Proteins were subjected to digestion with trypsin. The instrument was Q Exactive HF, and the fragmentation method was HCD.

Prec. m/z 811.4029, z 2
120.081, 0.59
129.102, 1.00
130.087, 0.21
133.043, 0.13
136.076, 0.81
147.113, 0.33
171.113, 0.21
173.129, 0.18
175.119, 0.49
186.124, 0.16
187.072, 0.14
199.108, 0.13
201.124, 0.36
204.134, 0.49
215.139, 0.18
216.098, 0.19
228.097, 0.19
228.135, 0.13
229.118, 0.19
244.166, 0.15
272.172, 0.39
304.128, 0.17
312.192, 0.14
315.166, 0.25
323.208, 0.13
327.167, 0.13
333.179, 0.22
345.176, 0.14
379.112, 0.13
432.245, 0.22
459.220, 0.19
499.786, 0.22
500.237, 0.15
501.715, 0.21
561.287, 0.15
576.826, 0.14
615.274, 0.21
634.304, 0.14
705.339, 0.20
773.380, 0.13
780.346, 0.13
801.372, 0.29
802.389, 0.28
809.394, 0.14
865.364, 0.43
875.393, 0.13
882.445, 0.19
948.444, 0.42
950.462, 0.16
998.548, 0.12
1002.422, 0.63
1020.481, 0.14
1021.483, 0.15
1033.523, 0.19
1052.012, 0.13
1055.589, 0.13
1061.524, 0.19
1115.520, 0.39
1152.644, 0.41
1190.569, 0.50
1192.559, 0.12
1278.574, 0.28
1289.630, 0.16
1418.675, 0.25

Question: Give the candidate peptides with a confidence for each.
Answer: REVDDSVFIEVEGK, high, 99%

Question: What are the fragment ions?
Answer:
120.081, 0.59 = immonium F
129.102, 1.00 = y1-18
130.087, 0.21 = y1-17
133.043, 0.13 = n/a
136.076, 0.81 = n/a
147.113, 0.33 = y1
171.113, 0.21 = n/a
173.129, 0.18 = n/a
175.119, 0.49 = n/a
186.124, 0.16 = y2-18
187.072, 0.14 = n/a
199.108, 0.13 = n/a
201.124, 0.36 = n/a
204.134, 0.49 = y2
215.139, 0.18 = n/a
216.098, 0.19 = n/a
228.097, 0.19 = n/a
228.135, 0.13 = n/a
229.118, 0.19 = n/a
244.166, 0.15 = n/a
272.172, 0.39 = n/a
304.128, 0.17 = n/a
312.192, 0.14 = n/a
315.166, 0.25 = y3-18
323.208, 0.13 = n/a
327.167, 0.13 = n/a
333.179, 0.22 = y3
345.176, 0.14 = n/a
379.112, 0.13 = n/a
432.245, 0.22 = y4
459.220, 0.19 = n/a
499.786, 0.22 = n/a
500.237, 0.15 = n/a
501.715, 0.21 = n/a
561.287, 0.15 = y5
576.826, 0.14 = n/a
615.274, 0.21 = b5
634.304, 0.14 = n/a
705.339, 0.20 = n/a
773.380, 0.13 = a7
780.346, 0.13 = n/a
801.372, 0.29 = b7
802.389, 0.28 = n/a
809.394, 0.14 = n/a
865.364, 0.43 = n/a
875.393, 0.13 = n/a
882.445, 0.19 = n/a
948.444, 0.42 = b8
950.462, 0.16 = n/a
998.548, 0.12 = n/a
1002.422, 0.63 = n/a
1020.481, 0.14 = n/a
1021.483, 0.15 = n/a
1033.523, 0.19 = n/a
1052.012, 0.13 = n/a
1055.589, 0.13 = n/a
1061.524, 0.19 = b9
1115.520, 0.39 = n/a
1152.644, 0.41 = n/a
1190.569, 0.50 = b10
1192.559, 0.12 = n/a
1278.574, 0.28 = n/a
1289.630, 0.16 = b11
1418.675, 0.25 = b12

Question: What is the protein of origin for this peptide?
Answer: Translationally-controlled tumor protein homolog (pdam_00014299, A0A3M6V4F1, Pocillopora damicornis), residues 21 to 34 (other genes whose proteins hold it: 1).

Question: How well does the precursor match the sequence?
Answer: Theory gives m/z 811.4070; the error is then -5.1 ppm.